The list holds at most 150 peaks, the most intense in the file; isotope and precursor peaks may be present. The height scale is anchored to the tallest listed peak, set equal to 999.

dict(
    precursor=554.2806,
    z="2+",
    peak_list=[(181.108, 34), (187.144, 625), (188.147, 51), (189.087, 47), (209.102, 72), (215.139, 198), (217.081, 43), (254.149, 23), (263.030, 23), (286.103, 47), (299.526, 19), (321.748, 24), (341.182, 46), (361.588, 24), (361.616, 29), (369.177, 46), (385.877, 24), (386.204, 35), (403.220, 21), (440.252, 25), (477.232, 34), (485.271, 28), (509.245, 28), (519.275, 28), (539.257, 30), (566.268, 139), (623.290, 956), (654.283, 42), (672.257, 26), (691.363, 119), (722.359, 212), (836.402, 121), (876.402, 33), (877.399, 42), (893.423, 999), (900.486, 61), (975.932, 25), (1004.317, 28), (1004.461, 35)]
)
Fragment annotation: 509.245 is y4+, 566.268 is y5+, 623.290 is y6+, 722.359 is y7+, 836.402 is y8+, 893.423 is y9+, 215.139 is b2+, 386.204 is b4+, 485.271 is b5+, 876.402 is y9-NH3+, 254.149 is b3-H2O+, 369.177 is b4-NH3+, 187.144 is a2+, 188.147 is a2+ isotope
Possible peptides:
* TLGNVGGYNGR	99%
Explained intensity: 79% | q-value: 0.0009 | Protein's organism: Saccharomyces cerevisiae | Observed mass: 1106.547 Da | Order not fixed by the main ion series: T1-L2, Y8-R11

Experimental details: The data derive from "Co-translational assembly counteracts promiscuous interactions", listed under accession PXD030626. Sample: Saccharomyces cerevisiae. Conditions of this sample: material: affinity pull-down eluate. Cleaved with trypsin. Measured on Orbitrap Fusion Lumos. Where isotope peaks gave a fragment's charge, it was converted to its singly charged m/z.